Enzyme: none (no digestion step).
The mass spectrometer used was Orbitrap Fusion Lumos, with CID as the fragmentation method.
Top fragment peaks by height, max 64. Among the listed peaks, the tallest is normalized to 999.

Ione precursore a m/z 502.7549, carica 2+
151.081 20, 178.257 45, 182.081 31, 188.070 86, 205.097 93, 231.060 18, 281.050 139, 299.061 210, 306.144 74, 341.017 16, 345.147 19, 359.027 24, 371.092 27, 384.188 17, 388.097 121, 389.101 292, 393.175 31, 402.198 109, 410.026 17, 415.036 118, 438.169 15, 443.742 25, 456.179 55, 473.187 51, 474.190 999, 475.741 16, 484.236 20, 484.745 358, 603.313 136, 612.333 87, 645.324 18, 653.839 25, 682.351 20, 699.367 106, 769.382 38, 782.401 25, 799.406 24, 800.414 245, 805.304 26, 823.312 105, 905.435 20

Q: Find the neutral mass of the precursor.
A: Take the m/z, subtract 1.00728, multiply what remains by 2, and you get 1003.495 Da.

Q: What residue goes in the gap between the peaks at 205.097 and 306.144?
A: The gap amounts to 101.047; the matching residue is threonine (T) at residue mass 101.048.

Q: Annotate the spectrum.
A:
205.10: y1+
306.14: y2+
393.18: y3+
603.31: y5+
402.20: b4+
612.33: b6+
699.37: b7+
800.41: b8+
384.19: b4-H2O+
782.40: b8-H2O+

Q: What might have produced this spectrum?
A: KSGEPLSTW
Probability: 99%

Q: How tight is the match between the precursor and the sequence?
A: The mass error is -2.2 ppm, as the calculated m/z is 502.7560.

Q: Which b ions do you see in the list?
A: b4, b6, b7 and b8.

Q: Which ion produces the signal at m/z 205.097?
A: At m/z 205.097 the ion is y1+, which denotes the last residue (W), charge 1+.

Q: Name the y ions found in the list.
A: y1, y2, y3 and y5.